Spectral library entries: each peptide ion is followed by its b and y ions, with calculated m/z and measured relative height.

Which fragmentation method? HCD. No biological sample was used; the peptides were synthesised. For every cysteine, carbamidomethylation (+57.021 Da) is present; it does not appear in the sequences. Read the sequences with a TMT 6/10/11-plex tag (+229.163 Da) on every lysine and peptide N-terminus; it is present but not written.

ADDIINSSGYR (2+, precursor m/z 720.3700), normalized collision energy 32
175.119 420 y1
301.207 190 b1
338.182 30 y2
395.204 60 y3
416.234 450 b2
482.236 70 y4
531.261 999 b3
569.268 80 y5
570.270 10 y10^2+
644.345 430 b4
683.311 140 y6
757.429 340 b5
796.395 150 y7
871.472 180 b6
909.479 599 y8
958.504 90 b7
1024.506 340 y9
1045.536 60 b8
1102.558 130 b9
1139.533 160 y10
1265.621 130 b10

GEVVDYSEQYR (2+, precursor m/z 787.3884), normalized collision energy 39
175.119 390 y1
287.192 140 b1
338.182 230 y2
416.234 509 b2
466.241 190 y3
515.303 310 b3
614.371 210 b4
729.398 999 b5
845.379 589 y6
892.461 220 b6
979.493 120 b7
1059.474 90 y8
1108.536 150 b8
1399.658 100 b10

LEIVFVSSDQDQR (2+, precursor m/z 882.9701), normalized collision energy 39
175.119 150 y1
303.178 999 y2
343.254 200 b1
418.204 10 y3
472.297 579 b2
546.263 270 y4
585.381 330 b3
661.290 20 y5
684.449 320 b4
748.322 20 y6
831.518 190 b5
835.354 60 y7
930.586 80 b6
934.422 40 y8
1017.618 20 b7
1081.491 60 y9
1180.559 60 y10
1219.677 30 b9
1293.643 30 y11
1422.686 30 y12
1462.763 10 b11

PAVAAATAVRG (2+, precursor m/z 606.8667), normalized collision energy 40
232.140 260 y2
327.223 60 b1
331.209 160 y3
398.260 999 b2
402.246 170 y4
497.328 669 b3
503.294 100 y5
568.366 899 b4
574.331 160 y6
639.403 709 b5
645.368 280 y7
710.440 589 b6
716.405 589 y8
811.488 400 b7
815.473 300 y9
882.525 160 b8
886.510 330 y10

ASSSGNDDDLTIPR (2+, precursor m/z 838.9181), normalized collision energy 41
175.119 360 y1
272.172 799 y2
301.207 430 b1
385.256 150 y3
388.239 280 b2
475.271 220 b3
486.303 120 y4
562.303 220 b4
599.388 999 y5
619.325 160 b5
714.414 450 y6
733.368 140 b6
829.441 250 y7
848.395 210 b7
944.468 30 y8
963.422 200 b8
1058.511 10 y9
1078.449 609 b9
1115.533 40 y10
1191.533 80 b10
1202.565 40 y11
1289.597 30 y12
1292.580 40 b11
1376.629 60 y13

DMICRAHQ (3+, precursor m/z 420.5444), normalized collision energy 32
147.076 669 y1
284.135 100 y2
345.197 320 b1
453.230 979 b5^2+
476.238 539 b2
488.749 539 b6^2+
557.278 999 b7^2+
589.322 70 b3
671.304 270 y5
749.352 80 b4
976.491 90 b6

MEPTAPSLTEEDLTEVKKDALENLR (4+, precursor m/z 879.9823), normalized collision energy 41
175.119 270 y1
288.203 60 y2
361.211 290 b1
402.246 170 y3
490.253 999 b2
515.656 10 y9^3+
531.289 50 y4
548.678 40 y10^3+
587.306 90 b3
591.693 20 y11^3+
594.351 30 y8^2+
625.375 30 y12^3+
663.070 80 y13^3+
688.354 539 b4
701.412 30 y14^3+
715.410 609 y6
744.426 40 y15^3+
759.391 999 b5
772.980 70 y9^2+
787.441 40 y16^3+
821.123 30 y17^3+
822.514 100 y10^2+
830.437 90 y7
856.444 30 b6
887.035 80 y11^2+
920.179 30 y20^3+
934.840 10 b19^3+
937.559 150 y12^2+
943.476 240 b7
994.101 200 y13^2+
1051.615 110 y14^2+
1056.560 50 b8
1116.136 100 y15^2+
1157.607 20 b9
1180.657 90 y16^2+
1187.695 50 y8
1231.181 120 y17^2+
1286.650 10 b10
1287.723 30 y18^2+
1331.239 40 y19^2+
1379.766 40 y20^2+
1530.719 10 b12
1544.952 20 y9

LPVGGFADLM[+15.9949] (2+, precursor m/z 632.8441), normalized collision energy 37
166.053 919 y1
279.137 240 y2
343.254 559 b1
394.164 20 y3
440.307 70 b2
539.375 260 b3
596.397 140 b4
653.418 779 b5
800.487 360 b6
871.524 130 b7
986.551 999 b8
1099.635 50 b9

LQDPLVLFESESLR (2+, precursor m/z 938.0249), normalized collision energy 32
175.119 110 y1
288.203 10 y2
343.254 210 b1
375.235 90 y3
471.313 140 b2
504.278 10 y4
586.340 999 b3
591.310 120 y5
683.393 10 b4
720.352 20 y6
796.477 70 b5
867.421 50 y7
895.545 140 b6
980.505 80 y8
1008.629 80 b7
1079.573 30 y9
1155.698 30 b8
1192.657 10 y10
1284.740 40 b9
1289.710 599 y11
1404.737 60 y12
1500.815 20 b11
1532.796 70 y13
1700.931 10 b13